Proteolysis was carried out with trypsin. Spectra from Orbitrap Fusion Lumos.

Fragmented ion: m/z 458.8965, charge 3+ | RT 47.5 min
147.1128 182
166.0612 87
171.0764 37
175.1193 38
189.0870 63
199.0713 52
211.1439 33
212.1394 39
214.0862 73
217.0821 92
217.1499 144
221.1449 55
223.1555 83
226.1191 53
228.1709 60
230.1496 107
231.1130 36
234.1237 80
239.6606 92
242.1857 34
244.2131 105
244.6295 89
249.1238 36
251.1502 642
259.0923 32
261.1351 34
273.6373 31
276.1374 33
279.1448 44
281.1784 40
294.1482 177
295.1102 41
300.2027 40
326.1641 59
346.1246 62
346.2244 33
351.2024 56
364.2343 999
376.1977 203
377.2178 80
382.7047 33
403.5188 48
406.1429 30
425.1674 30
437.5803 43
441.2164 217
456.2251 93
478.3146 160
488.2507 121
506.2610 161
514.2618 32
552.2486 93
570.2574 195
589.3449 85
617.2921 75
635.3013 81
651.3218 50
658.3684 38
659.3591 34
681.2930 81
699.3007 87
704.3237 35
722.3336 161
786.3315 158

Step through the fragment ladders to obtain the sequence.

The 3+ precursor ion, m/z 458.8965, has neutral mass 1373.668 Da.

Start at 19.018 (water plus a proton) and follow the y series from the C-terminus:
y1 147.1128: +128.0950 = K
y2 294.1482: +147.0354 = M(+15.99)
y3 441.2164: +147.0682 = F
y4 570.2574: +129.0410 = E
y5 699.3007: +129.0433 = E
y6 786.3315: +87.0308 = S
Gap between the last y ion and the whole peptide (MH+): 588.34 = unidentified residues

b ions read from the N-terminal end; the starting point is a proton (1.007):
b2 251.1502: +250.1429 = maybe H + L/I; order not shown
b3 364.2343: +113.0841 = L/I
b5 589.3449: +225.1106 = maybe P + Q; order not shown

Result: <gap 250.1429>L<gap 225.1106>SEEFM[Oxidation]K, incomplete where a mass is shown. L stands for leucine or isoleucine, which have the same mass.

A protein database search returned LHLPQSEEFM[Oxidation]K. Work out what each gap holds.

LH weighs 250.143, for the gap of 250.1429.
PQ weighs 225.111, for the gap of 225.1106.
The whole peptide comes to 1373.665 Da, against 1373.668 measured.

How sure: confident, 99%
Peak assignments: y1 = 147.1128 | int(SE-CO) = 189.0870 | int(SE-H2O) = 199.0713 | int(LP) = 211.1439 | int(SE) = 217.0821 | a2 = 223.1555 | int(PQ) = 226.1191 | y2-CH4SO = 230.1496 | b2 = 251.1502 | int(EE) = 259.0923 | y2-H2O = 276.1374 | y2 = 294.1482 | int(FM[Oxidation]) = 295.1102 | int(SEE) = 346.1246 | b3-H2O = 346.2244 | b3 = 364.2343 | y3-CH4SO = 377.2178 | y3 = 441.2164 | y4-CH4SO = 506.2610 | y4-H2O = 552.2486 | y4 = 570.2574 | b5 = 589.3449 | y5-CH4SO = 635.3013 | b6-H2O = 658.3684 | y5-H2O = 681.2930 | y5 = 699.3007 | y6-CH4SO = 722.3336 | y6 = 786.3315